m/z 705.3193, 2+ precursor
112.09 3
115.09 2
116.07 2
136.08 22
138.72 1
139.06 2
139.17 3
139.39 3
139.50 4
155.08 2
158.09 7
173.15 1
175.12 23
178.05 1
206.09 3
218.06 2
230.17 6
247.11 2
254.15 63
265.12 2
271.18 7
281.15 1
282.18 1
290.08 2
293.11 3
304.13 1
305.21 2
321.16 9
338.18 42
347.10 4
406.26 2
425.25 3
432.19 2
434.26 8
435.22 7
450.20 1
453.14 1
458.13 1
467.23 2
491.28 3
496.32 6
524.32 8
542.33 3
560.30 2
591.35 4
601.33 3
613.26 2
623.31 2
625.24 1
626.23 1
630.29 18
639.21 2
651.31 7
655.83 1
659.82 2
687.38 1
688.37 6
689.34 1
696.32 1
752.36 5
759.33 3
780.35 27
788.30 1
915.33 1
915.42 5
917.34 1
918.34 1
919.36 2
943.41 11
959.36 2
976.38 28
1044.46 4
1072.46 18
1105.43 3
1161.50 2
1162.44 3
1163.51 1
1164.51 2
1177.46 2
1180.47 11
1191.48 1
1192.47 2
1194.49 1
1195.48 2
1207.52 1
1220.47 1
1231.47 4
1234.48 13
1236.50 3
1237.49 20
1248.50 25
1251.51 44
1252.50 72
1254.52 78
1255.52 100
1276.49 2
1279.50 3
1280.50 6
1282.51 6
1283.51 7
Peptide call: (tmtpro)-EGC(cam)EYEYR - secure, 99%
PTMs: a TMTpro tag on the N-terminus and carbamidomethylation on C3 | Elemental formula: C54[13C]7H89N13[15N]2O21S | Precursor error: -0.9 ppm | Bonds covered: 7 of 7 | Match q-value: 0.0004 | From protein: Titin (Ttn, A2ASS6) | Taxon: Mus musculus | Neutral mass: 1408.624 Da
Fragment annotation: 112.09 -> immonium R-NH3, 136.08 -> immonium Y, 158.09 -> y1-NH3, 175.12 -> y1, 305.21 -> intact tag, 321.16 -> y2-NH3, 338.18 -> y2, 347.10 -> int. GC(cam)E, 406.26 -> a1, 434.26 -> b1, 450.20 -> y3-NH3, 453.14 -> int. C(cam)EY, 467.23 -> y3, 491.28 -> b2, 613.26 -> y4-NH3, 623.31 -> a3, 630.29 -> y4, 651.31 -> b3, 696.32 -> p-H2O^2, 752.36 -> a4, 759.33 -> y5, 780.35 -> b4, 915.42 -> a5, 919.36 -> y6, 943.41 -> b5, 959.36 -> y7-NH3, 976.38 -> y7, 1044.46 -> a6, 1072.46 -> b6

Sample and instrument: Organisms in this study: Acyrthosiphon pisum and Mus musculus. Conditions of this sample: material: tissue membrane protein fraction (pooled TMT mix of six tissues); tmt channels: kidney, heart, brain, liver, brown adipose tissue, white adipose tissue (2 replicates each), tissue mixture; extract: SDC-ACE enriched de-palmitoylated peptides; method: TMTpro labelling, high pH RP fractionation, Orbitrap Exploris 480, HCD; fraction: high pH fraction 04. Digestion was done with trypsin. Fragmentation: HCD.